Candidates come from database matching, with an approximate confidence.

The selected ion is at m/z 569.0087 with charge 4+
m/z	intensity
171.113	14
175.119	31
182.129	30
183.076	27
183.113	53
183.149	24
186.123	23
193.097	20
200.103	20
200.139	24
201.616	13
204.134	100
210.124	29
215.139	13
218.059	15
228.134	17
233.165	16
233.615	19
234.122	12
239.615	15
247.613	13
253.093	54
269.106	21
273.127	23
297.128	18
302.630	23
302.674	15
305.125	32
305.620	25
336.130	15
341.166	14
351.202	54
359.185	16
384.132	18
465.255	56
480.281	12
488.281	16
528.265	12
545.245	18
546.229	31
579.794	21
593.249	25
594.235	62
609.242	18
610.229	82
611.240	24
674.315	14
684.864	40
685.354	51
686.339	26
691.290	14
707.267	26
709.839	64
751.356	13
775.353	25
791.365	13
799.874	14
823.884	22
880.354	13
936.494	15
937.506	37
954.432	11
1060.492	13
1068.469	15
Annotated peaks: {"y2-H2O": 186.123, "a2": 200.139, "y2": 204.134, "b2-H2O": 210.124, "b2": 228.134, "b4-H2O++": 247.613, "b5-H2O++": 305.125, "b5-NH3++": 305.620, "y3": 351.202, "internal AMR": 359.185, "b5-H2O": 609.242, "b5-NH3": 610.229, "y11++": 674.315, "y12++": 709.839, "y13++": 775.353, "y14++": 823.884, "y9": 1060.492}
Proposed peptide: QVM[Oxidation]HDPMAMRPFMGYNFGK
Probability correct: 0.65
Other contenders: QVMHDPM[Oxidation]AMRPFMGYNFGK (confidence 0.20)
Measured neutral mass: 2272.006 Da

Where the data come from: This sample is of Echinococcus multilocularis origin. Conditions of this sample: material: metacestode vesicle tissue; method: nanoLC C18, Q Exactive, data-dependent label-free. Enzyme used for proteolysis: trypsin. The fragmentation method was HCD.